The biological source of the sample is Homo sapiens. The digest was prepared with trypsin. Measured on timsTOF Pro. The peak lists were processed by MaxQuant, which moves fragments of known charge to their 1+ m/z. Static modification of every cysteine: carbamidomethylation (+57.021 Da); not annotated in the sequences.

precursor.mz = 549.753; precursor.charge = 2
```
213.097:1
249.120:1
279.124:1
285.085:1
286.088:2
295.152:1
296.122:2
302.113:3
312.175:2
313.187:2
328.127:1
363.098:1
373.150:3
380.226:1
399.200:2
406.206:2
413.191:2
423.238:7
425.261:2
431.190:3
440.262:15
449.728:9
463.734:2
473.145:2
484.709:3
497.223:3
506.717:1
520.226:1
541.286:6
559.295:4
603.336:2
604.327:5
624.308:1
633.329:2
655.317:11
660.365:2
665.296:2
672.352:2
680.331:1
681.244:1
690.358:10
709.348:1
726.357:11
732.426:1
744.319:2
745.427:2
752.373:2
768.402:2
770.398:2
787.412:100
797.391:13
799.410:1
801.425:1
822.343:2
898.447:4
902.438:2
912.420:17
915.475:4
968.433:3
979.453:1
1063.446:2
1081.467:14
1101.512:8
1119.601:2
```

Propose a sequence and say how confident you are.
WDAADDIHR 99%

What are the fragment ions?
y_2 = 312.175, y_3 = 425.261, y_5 = 655.317, y_6 = 726.357, y_7 = 797.391, y_7²⁺ = 399.200, y_8 = 912.420, b_2 = 302.113, b_3 = 373.150, y_2-NH3 = 295.152

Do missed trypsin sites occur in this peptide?
No site was missed.